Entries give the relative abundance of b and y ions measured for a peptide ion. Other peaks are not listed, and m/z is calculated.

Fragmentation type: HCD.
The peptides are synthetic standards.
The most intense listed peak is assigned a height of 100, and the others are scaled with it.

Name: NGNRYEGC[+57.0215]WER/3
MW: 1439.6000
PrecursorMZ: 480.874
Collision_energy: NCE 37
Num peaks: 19
172.072 9 b2+
175.119 77 y1+
221.611 1 b4++
245.624 2 y3++
286.115 2 b3+
303.143 1 b5++
304.162 50 y2+
325.639 5 y4++
442.216 7 b4+
490.241 100 y3+
578.254 11 y8++
635.275 14 y9++
650.271 26 y4+
663.786 50 y10++
707.293 67 y5+
734.322 4 b6+
791.343 5 b7+
836.336 15 y6+
999.399 13 y7+

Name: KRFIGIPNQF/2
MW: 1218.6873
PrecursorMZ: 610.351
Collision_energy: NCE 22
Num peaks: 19
166.086 2 y1+
285.203 2 b2+
294.145 10 y2+
406.761 2 b7++
408.188 3 y3+
432.272 1 b3+
463.782 4 b8++
505.241 85 y4+
527.811 67 b9++
545.356 6 b4+
618.325 1 y5+
675.346 2 y6+
715.461 100 b6+
788.430 1 y7+
812.514 2 b7+
926.557 11 b8+
935.499 1 y8+
1054.616 1 b9+
1091.600 2 y9+

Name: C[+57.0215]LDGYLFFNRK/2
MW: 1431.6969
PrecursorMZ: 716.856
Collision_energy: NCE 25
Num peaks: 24
147.113 7 y1+
274.122 54 b2+
303.214 8 y2+
389.149 74 b3+
412.742 2 y6++
417.257 23 y3+
446.170 17 b4+
494.274 2 y7++
522.785 51 y8++
564.325 54 y4+
580.298 30 y9++
609.234 26 b5+
636.840 15 y10++
643.803 10 b10++
711.394 100 y5+
722.318 16 b6+
824.478 79 y6+
869.386 7 b7+
987.541 17 y7+
1016.455 3 b8+
1044.562 71 y8+
1159.589 94 y9+
1272.674 3 y10+
1286.599 3 b10+

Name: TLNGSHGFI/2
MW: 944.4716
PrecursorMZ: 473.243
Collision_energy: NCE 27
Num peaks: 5
132.102 30 y1+
215.139 33 b2+
617.304 13 y6+
731.347 100 y7+
844.431 7 y8+

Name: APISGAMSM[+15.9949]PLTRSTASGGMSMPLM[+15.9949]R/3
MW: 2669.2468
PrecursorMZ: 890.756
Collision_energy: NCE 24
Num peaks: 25
169.097 28 b2+
175.119 3 y1+
282.181 22 b3+
369.213 21 b4+
426.235 15 b5+
497.272 17 b6+
532.291 9 y4+
628.312 7 b7+
663.332 6 y5+
750.364 16 y6+
794.895 11 b16++
838.411 7 b17++
862.380 30 b9+
881.404 20 y7+
904.944 63 y17++
978.462 14 y18++
995.447 9 y9+
1021.978 36 y19++
1069.989 9 b22++
1082.479 11 y10+
1087.498 47 y20++
1123.017 19 y21++
1151.528 54 y22++
1195.044 100 y23++
1251.586 41 y24++

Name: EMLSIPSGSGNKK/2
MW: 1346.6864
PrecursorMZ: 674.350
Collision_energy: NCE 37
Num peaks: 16
147.113 5 y1+
261.090 32 b2+
275.208 3 y2+
374.174 6 b3+
387.709 8 y8++
389.251 4 y3+
446.272 5 y4+
461.206 5 b4+
533.304 4 y5+
590.326 10 y6+
677.358 11 y7+
758.375 3 b7+
774.410 100 y8+
887.495 7 y9+
974.527 13 y10+
1087.611 5 y11+

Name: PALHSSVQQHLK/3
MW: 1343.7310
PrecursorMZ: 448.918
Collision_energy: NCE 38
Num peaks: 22
147.113 99 y1+
169.097 100 b2+
210.124 95 b4++
253.640 41 b5++
260.197 62 y2+
282.181 26 b3+
297.156 45 b6++
397.256 78 y3+
410.719 13 b8++
419.240 64 b4+
420.240 17 y7++
506.272 25 b5+
525.314 21 y4+
532.286 38 y9++
593.304 31 b6+
653.373 45 y5+
752.441 24 y6+
820.431 26 b8+
839.473 31 y7+
926.505 55 y8+
948.490 14 b9+
1063.564 11 y9+

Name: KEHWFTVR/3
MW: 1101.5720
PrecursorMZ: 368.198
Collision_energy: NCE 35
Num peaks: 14
175.119 82 y1+
188.121 1 y3++
198.106 2 b3++
258.145 6 b2+
274.187 26 y2+
291.145 1 b4++
375.235 100 y3+
395.204 22 b3+
423.224 8 y6++
487.746 2 y7++
522.303 86 y4+
581.283 3 b4+
708.383 33 y5+
845.442 1 y6+

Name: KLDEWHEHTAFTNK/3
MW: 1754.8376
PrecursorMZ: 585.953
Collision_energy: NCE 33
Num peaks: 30
147.113 68 y1+
242.186 15 b2+
261.156 63 y2+
357.213 18 b3+
362.203 43 y3+
405.201 16 b6++
409.711 31 y7++
469.722 11 b7++
474.233 10 y8++
486.256 11 b4+
509.272 27 y4+
538.251 30 b8++
542.762 37 y9++
588.775 28 b9++
624.294 49 b10++
635.802 34 y10++
672.335 11 b5+
681.357 59 y6+
697.828 29 b11++
700.323 21 y11++
748.352 9 b12++
757.837 100 y12++
805.373 33 b13++
809.394 20 b6+
814.379 99 y13++
818.416 35 y7+
938.437 25 b7+
947.458 31 y8+
1075.496 14 b8+
1084.517 17 y9+